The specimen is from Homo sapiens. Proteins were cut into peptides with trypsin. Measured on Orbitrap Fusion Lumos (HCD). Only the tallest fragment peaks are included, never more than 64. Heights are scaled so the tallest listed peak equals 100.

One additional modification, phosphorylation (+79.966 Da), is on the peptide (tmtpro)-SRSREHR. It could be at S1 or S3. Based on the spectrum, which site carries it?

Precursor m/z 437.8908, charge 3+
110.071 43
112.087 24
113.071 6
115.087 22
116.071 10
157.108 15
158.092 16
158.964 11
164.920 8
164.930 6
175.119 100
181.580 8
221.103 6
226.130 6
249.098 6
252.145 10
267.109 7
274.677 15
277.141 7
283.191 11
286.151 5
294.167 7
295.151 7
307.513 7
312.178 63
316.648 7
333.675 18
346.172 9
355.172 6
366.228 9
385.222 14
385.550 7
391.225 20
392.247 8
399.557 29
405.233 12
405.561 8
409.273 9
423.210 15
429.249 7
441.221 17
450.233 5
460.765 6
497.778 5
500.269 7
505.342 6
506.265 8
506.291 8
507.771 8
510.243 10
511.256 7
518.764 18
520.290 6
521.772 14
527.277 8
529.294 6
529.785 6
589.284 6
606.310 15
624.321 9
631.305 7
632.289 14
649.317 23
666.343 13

For b2(2+) at 274.677 and b1 at 392.247, S3 gives a match and placement on S1 gives none. The site is S3, and the peptide is written (tmtpro)-SRS(ph)REHR.

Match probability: 99%
Matched peaks: imm H (110.07), imm R-NH3 (112.09), y1-H2O (157.11), y1-NH3 (158.09), y1 (175.12), b2(2+) (274.68), y2-H2O (294.17), y2-NH3 (295.15), y2 (312.18), y5-H3PO4(2+) (333.68), b1 (392.25), prec-H3PO4(3+) (405.23), y3-H2O (423.21), y3 (441.22), b6-H3PO4(2+) (520.29), y5-H3PO4 (666.34)